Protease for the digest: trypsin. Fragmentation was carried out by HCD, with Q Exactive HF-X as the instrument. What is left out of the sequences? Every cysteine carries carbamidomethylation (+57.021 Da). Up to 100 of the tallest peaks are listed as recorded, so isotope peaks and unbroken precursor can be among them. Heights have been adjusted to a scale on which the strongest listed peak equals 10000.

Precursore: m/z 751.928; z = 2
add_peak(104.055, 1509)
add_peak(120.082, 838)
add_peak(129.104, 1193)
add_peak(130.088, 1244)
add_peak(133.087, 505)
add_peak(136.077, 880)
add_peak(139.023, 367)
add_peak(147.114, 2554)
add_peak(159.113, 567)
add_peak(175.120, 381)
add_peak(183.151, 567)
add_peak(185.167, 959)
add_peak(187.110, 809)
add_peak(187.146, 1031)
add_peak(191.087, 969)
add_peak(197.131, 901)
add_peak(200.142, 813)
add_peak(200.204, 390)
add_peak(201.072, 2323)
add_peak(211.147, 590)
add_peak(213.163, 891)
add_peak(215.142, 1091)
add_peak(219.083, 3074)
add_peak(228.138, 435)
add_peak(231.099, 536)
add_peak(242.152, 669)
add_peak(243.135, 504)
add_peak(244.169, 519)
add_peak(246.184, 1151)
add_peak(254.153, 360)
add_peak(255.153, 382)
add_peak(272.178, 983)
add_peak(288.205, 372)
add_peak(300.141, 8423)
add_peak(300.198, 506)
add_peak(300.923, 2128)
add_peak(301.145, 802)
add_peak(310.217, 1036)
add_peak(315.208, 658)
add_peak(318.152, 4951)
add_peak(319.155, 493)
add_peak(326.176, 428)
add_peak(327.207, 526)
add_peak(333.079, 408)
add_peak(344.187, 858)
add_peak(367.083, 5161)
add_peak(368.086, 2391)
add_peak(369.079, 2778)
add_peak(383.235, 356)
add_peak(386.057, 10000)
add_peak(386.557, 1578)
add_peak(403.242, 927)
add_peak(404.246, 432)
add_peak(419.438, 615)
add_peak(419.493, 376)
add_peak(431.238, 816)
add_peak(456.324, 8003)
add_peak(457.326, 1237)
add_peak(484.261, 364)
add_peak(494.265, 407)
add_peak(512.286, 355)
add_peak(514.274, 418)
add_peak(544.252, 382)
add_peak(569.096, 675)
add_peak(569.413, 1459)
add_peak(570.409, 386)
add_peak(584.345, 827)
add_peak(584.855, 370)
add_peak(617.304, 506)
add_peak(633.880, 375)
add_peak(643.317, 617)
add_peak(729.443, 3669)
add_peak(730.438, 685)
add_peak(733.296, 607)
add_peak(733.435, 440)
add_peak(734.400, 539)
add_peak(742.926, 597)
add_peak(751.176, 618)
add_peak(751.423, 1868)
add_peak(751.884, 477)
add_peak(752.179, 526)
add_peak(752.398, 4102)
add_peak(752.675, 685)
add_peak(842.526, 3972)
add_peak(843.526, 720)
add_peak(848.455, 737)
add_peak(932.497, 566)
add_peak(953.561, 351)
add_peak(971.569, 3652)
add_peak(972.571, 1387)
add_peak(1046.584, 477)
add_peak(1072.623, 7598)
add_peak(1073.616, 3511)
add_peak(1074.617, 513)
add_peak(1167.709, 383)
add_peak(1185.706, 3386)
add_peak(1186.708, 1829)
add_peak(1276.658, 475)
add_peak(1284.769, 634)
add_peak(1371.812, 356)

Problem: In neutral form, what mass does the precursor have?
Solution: 1501.841 Da, obtained as 2 × (m/z − 1.00728).

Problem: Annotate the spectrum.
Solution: 147.114 y1 +K; 246.184 y2 +V; 456.324 y4 +PL; 569.413 y5 +L; 729.443 y6 +C; 842.526 y7 +L; 971.569 y8 +E; 1072.623 y9 +T; 1185.706 y10 +L; 1284.769 y11 +V; 1371.812 y12 +S; 219.083 b2 +MS; 318.152 b3 +V; 431.238 b4 +L; 129.104 y1-H2O; 130.088 y1-NH3; 953.561 y8-H2O; 1167.709 y10-H2O; 584.345 y10-H2O++; 633.880 y11-H2O++; 201.072 b2-H2O; 300.141 b3-H2O; 514.274 b5-H2O; 643.317 b6-H2O; 191.087 a2; 403.242 a4; 742.926 prec-H2O++; 159.113 internal SV-CO; 183.151 internal LP-CO; 185.167 internal VL-CO; 187.110 internal SV; 187.146 internal LT-CO; 197.131 internal LT-H2O; 211.147 internal LP; 213.163 internal VL; 215.142 internal LT; 231.099 internal TE; 243.135 internal EL; 300.198 internal SVL; 310.217 internal PLV; 326.176 internal LTE-H2O; 344.187 internal LTE; 104.055 Imm-M; 301.145 b3-H2O iso1; 319.155 b3 iso1; 404.246 a4 iso1; 457.326 y4 iso1; 843.526 y7 iso1; 972.571 y8 iso1; 1186.708 y10 iso1

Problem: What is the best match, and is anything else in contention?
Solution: {"MSVLTELCLPLVK": "almost certain, 99%"}

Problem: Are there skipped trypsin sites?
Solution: Count: 0.

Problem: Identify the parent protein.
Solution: Ribosomal RNA small subunit methyltransferase G (rsmG, A0AAW9JVH6, Carnobacterium maltaromaticum), residues 153 to 165.